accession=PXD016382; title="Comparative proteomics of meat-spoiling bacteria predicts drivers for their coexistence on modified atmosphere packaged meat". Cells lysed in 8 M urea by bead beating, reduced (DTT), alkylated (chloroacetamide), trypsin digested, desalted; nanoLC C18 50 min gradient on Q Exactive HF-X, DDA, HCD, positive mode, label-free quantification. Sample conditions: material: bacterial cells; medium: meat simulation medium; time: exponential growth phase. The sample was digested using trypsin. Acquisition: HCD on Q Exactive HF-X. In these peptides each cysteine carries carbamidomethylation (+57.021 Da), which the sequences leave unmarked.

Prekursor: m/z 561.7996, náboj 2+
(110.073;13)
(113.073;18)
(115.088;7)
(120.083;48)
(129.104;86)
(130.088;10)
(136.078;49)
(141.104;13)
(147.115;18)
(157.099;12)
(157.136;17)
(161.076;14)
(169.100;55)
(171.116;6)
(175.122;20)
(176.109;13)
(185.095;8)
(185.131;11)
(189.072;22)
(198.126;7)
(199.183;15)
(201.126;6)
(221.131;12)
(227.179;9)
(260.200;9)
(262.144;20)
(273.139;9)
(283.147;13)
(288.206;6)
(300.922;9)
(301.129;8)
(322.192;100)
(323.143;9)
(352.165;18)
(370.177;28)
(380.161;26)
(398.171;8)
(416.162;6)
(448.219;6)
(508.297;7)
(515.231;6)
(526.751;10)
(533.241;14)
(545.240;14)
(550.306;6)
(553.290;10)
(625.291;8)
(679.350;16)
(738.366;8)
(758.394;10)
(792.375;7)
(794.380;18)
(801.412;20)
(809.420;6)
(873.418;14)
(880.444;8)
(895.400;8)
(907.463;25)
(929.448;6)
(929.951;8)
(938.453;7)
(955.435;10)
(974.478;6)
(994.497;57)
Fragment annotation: 120.083: immonium F; 175.122: y1; 198.126: b2-H2O; 322.192: y2; 550.306: y4; 553.290: prec-NH3++; 679.350: y5; 794.380: y6; 801.412: b7; 907.463: y7; 994.497: y8
Interpretation: KSLDELDFR
Probability: 99%
Theoretical neutral mass: 1121.5717 Da | Error: +11.5 ppm | Share of listed intensity explained: 30% | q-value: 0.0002 | Observed mass: 1121.585 Da